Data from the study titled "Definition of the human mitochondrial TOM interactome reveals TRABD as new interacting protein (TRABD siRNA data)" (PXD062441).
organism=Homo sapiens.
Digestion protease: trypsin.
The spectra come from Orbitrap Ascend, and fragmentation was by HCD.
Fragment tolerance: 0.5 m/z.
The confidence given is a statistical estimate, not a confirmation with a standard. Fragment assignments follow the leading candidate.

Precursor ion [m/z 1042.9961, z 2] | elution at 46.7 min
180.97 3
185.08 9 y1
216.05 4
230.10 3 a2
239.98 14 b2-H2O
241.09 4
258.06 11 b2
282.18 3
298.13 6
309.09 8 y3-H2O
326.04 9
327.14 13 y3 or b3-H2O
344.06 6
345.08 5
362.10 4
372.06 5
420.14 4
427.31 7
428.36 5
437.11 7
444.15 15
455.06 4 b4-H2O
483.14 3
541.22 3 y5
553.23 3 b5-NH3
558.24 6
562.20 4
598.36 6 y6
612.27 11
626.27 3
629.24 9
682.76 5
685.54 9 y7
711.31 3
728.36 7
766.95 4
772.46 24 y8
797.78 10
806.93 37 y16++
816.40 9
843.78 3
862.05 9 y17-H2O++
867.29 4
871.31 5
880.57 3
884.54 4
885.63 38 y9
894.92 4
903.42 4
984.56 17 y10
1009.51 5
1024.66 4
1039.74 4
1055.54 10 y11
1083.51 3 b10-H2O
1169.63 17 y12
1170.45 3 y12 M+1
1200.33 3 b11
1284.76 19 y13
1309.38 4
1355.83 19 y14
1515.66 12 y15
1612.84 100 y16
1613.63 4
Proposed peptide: EQSQPC[Carbamidomethyl]ADNAVLSSGLTAAR[Label:13C(6)15N(4)] (99%)
Modified residues: carbamidomethylation on C6 and a heavy SILAC label on R20
Bonds covered: 14 of 19
Source protein: Casein kinase II subunit alpha' (CSNK2A2, P19784)
Organism: Homo sapiens
Precursor neutral mass: 2083.978 Da
Residues the ladder does not order: E1-Q2, S3-Q4, L16-A19